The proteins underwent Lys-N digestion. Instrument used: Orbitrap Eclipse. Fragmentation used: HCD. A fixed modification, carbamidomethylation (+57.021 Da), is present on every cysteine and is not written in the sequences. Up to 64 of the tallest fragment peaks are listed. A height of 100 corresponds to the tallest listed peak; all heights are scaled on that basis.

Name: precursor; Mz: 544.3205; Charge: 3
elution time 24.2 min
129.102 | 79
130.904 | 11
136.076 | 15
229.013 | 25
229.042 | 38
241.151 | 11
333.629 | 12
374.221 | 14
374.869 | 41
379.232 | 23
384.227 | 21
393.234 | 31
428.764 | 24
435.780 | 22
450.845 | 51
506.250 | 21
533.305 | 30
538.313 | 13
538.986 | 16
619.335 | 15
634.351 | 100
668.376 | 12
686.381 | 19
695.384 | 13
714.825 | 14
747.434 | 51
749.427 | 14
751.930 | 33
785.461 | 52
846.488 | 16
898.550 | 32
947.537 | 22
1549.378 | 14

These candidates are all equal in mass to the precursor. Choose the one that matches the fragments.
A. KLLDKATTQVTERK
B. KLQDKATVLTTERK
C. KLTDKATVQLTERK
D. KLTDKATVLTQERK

B; KLQDKATVLTTERK. Counting the matched b and y ions gives 3 for A, 10 for B, 3 for C and 2 for D.

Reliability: 99%
Peaks accounted for: y1-H2O = 129.10; y6^2 = 374.22; b7-H2O^2 = 384.23; b7^2 = 393.23; y4 = 533.31; precursor-H2O^3 = 538.31; y5 = 634.35; y12-H2O^2 = 686.38; y12^2 = 695.38; y6 = 747.43; y13^2 = 751.93; b7 = 785.46; y7 = 846.49; y8 = 947.54